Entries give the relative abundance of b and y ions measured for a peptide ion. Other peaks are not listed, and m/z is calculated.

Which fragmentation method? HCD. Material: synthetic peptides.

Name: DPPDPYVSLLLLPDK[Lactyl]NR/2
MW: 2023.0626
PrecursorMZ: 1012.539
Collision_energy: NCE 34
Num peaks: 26
175.12 226 y1
213.09 561 b2
289.16 29 y2
310.14 496 b3
425.17 244 b4
489.28 503 y3
604.30 29 y4
685.28 66 b6
701.36 999 y5
784.35 159 b7
814.44 567 y6
871.38 64 b8
927.53 545 y7
955.03 176 y16(2+)
984.47 84 b9
1040.61 482 y8
1097.55 107 b10
1153.69 228 y9
1210.64 48 b11
1240.73 936 y10
1323.72 34 b12
1339.79 324 y11
1502.86 95 y12
1599.91 594 y13
1714.94 67 y14
1811.99 134 y15

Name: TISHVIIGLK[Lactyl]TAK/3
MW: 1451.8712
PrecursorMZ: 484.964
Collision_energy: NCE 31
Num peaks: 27
147.11 995 y1
215.14 322 b2
218.15 156 y2
269.65 134 b5(2+)
302.17 133 b3
316.70 80 y5(2+)
319.20 468 y3
326.19 66 b6(2+)
345.21 209 y6(2+)
401.76 93 y7(2+)
439.23 566 b4
519.31 481 y4
538.30 963 b5
576.36 181 y10(2+)
618.37 10 b11(2+)
619.88 274 y11(2+)
632.40 309 y5
651.38 628 b6
676.42 69 y12(2+)
689.42 999 y6
764.47 26 b7
802.50 756 y7
821.49 8 b8
915.59 199 y8
934.57 55 b9
1014.66 198 y9
1151.71 25 y10

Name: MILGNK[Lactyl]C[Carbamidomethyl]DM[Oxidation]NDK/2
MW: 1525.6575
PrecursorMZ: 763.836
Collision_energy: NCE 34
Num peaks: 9
147.11 224 y1
245.13 999 b2
262.14 115 y2
358.22 48 b3
376.18 168 y3
523.22 237 y4
585.23 61 y9(2+)
638.24 252 y5
1169.46 103 y9

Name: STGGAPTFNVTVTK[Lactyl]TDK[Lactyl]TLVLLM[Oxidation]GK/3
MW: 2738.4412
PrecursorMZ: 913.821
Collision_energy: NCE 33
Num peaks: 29
147.11 128 y1
189.09 166 b2
204.13 466 y2
303.13 183 b4
351.17 974 y3
374.17 342 b5
464.25 829 y4
572.27 74 b7
577.34 999 y5
603.34 34 y10(2+)
676.41 580 y6
719.34 98 b8
753.93 35 y12(2+)
789.49 470 y7
833.38 93 b9
890.54 588 y8
932.45 273 b10
1033.49 165 b11
1090.65 251 y9
1132.56 146 b12
1205.68 436 y10
1233.61 112 b13
1306.73 472 y11
1433.73 39 b14
1506.84 101 y12
1607.89 133 y13
1649.80 46 b16
1706.96 38 y14
1808.01 50 y15

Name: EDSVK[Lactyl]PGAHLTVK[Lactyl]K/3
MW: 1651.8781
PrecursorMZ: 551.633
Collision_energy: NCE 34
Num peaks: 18
147.11 141 y1
245.08 65 b2
332.11 30 b3
347.23 228 y2
399.25 100 y6(2+)
434.77 32 y7(2+)
446.30 44 y3
463.28 112 y8(2+)
511.80 999 y9(2+)
547.34 142 y4
611.86 320 y10(2+)
660.43 129 y5
704.91 16 y12(2+)
797.49 97 y6
868.53 30 y7
925.55 86 y8
1022.60 310 y9
1222.72 12 y10

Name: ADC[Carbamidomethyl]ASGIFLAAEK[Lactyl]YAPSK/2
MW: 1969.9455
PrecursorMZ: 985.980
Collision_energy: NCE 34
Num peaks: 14
147.11 471 y1
187.07 116 b2
234.14 263 y2
331.20 999 y3
402.23 574 y4
565.30 176 y5
765.41 250 y6
894.46 135 y7
965.49 244 y8
1036.53 356 y9
1149.61 316 y10
1296.68 412 y11
1466.79 98 y13
1553.82 148 y14

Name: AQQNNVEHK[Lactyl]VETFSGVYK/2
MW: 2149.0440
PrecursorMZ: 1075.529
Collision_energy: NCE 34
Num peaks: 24
147.11 504 y1
200.10 318 b2
310.18 999 y2
328.16 198 b3
409.24 111 y3
466.27 256 y4
553.30 305 y5
556.25 85 b5
655.32 109 b6
675.33 65 b11(2+)
700.37 163 y6
725.85 70 b12(2+)
801.41 173 y7
921.42 229 b8
930.46 203 y8
1029.53 193 y9
1121.53 344 b9
1220.60 260 b10
1229.64 190 y10
1349.64 188 b11
1366.70 206 y11
1450.69 81 b12
1495.74 234 y12
1594.81 71 y13

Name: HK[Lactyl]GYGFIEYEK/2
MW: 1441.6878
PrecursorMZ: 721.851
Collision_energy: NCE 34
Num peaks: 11
147.11 936 y1
276.16 357 y2
338.18 999 b2
439.22 402 y3
558.27 106 b4
568.26 357 y4
762.36 583 b6
875.44 293 b7
1004.48 481 b8
1105.52 532 y9
1305.64 259 y10

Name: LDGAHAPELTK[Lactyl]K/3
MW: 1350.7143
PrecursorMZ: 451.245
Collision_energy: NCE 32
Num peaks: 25
147.11 752 y1
224.64 13 y3(2+)
229.12 251 b2
247.62 91 b5(2+)
283.14 23 b6(2+)
286.14 103 b3
331.67 19 b7(2+)
347.23 235 y2
394.23 212 y6(2+)
429.75 66 y7(2+)
448.28 165 y3
452.73 256 b9(2+)
494.24 95 b5
498.28 201 y8(2+)
533.80 15 y9(2+)
561.36 125 y4
562.31 480 y10(2+)
565.27 69 b6
603.31 190 b11(2+)
619.82 999 y11(2+)
690.40 42 y5
787.46 472 y6
858.49 241 y7
995.55 8 y8
1066.59 6 y9

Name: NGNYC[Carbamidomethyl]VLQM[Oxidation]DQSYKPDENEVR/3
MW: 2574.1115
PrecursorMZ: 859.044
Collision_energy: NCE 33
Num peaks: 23
172.07 49 b2
175.12 151 y1
274.19 183 y2
403.23 27 y3
429.70 20 y7(2+)
493.75 21 y8(2+)
517.27 90 y4
618.80 16 y10(2+)
646.32 212 y5
682.83 36 y11(2+)
740.34 48 y12(2+)
761.34 52 y6
813.86 108 y13(2+)
858.40 999 y7
877.89 95 y14(2+)
907.90 22 b15(2+)
934.43 226 y15(2+)
983.96 113 y16(2+)
986.49 245 y8
1149.55 138 y9
1236.59 163 y10
1364.64 88 y11
1479.67 99 y12